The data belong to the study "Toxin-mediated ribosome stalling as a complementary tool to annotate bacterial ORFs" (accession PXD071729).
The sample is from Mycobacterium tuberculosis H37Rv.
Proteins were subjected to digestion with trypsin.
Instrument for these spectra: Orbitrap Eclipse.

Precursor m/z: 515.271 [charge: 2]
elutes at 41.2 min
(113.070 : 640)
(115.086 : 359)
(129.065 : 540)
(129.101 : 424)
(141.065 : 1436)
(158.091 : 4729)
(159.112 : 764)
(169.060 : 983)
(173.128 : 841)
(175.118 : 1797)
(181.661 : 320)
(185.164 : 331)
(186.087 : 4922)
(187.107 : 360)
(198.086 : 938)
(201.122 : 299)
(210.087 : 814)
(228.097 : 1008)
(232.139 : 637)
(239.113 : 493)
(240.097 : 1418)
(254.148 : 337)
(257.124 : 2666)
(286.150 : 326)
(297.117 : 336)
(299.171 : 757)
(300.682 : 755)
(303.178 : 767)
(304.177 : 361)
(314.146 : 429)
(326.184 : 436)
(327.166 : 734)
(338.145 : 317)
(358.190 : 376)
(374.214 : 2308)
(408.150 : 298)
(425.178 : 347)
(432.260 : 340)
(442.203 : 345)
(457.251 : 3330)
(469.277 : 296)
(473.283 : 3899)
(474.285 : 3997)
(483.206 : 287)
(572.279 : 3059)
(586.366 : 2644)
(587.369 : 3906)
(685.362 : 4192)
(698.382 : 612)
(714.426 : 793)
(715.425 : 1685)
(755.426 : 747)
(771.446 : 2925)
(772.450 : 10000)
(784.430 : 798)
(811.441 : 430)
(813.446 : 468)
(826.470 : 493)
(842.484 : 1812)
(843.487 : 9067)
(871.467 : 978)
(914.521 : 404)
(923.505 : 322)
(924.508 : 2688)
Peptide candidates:
* ASSVLDGGPAR | 99%
Chemical formula: C42H72N14O16 | Share of listed intensity explained: 23% | Bonds covered: 6 of 10 | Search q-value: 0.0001 | Protein: Fido domain-containing protein (Rv3662c, I6YCP7) | Location: 53-63 | Taxon: Mycobacterium tuberculosis | Precursor neutral mass: 1028.527 Da | Stretches of unproven order: A1-S2, G7-A10
Matched peaks:
(113.070 : 640) (none)
(115.086 : 359) (none)
(129.065 : 540) (none)
(129.101 : 424) (none)
(141.065 : 1436) (b2-H2O)
(158.091 : 4729) (y1-NH3)
(159.112 : 764) (none)
(169.060 : 983) (none)
(173.128 : 841) (none)
(175.118 : 1797) (y1)
(181.661 : 320) (none)
(185.164 : 331) (none)
(186.087 : 4922) (none)
(187.107 : 360) (none)
(198.086 : 938) (none)
(201.122 : 299) (none)
(210.087 : 814) (none)
(228.097 : 1008) (b3-H2O)
(232.139 : 637) (none)
(239.113 : 493) (none)
(240.097 : 1418) (none)
(254.148 : 337) (none)
(257.124 : 2666) (none)
(286.150 : 326) (none)
(297.117 : 336) (none)
(299.171 : 757) (none)
(300.682 : 755) (none)
(303.178 : 767) (none)
(304.177 : 361) (none)
(314.146 : 429) (none)
(326.184 : 436) (y3-NH3)
(327.166 : 734) (b4-H2O)
(338.145 : 317) (none)
(358.190 : 376) (none)
(374.214 : 2308) (none)
(408.150 : 298) (none)
(425.178 : 347) (none)
(432.260 : 340) (none)
(442.203 : 345) (none)
(457.251 : 3330) (y5)
(469.277 : 296) (none)
(473.283 : 3899) (none)
(474.285 : 3997) (none)
(483.206 : 287) (none)
(572.279 : 3059) (y6)
(586.366 : 2644) (none)
(587.369 : 3906) (none)
(685.362 : 4192) (y7)
(698.382 : 612) (none)
(714.426 : 793) (none)
(715.425 : 1685) (none)
(755.426 : 747) (none)
(771.446 : 2925) (none)
(772.450 : 10000) (none)
(784.430 : 798) (y8)
(811.441 : 430) (none)
(813.446 : 468) (none)
(826.470 : 493) (none)
(842.484 : 1812) (none)
(843.487 : 9067) (none)
(871.467 : 978) (y9)
(914.521 : 404) (none)
(923.505 : 322) (none)
(924.508 : 2688) (none)
Probably co-isolated: NAAGQIVAAGR, charge 2, m/z 514.29; its peaks: b2 186.087, y2 232.139, b3 257.124, y3 303.178, b4 314.146, y4 374.214, b5 442.203, y5 473.283, y6 586.366, y7 714.426, y8 771.446, y9 842.484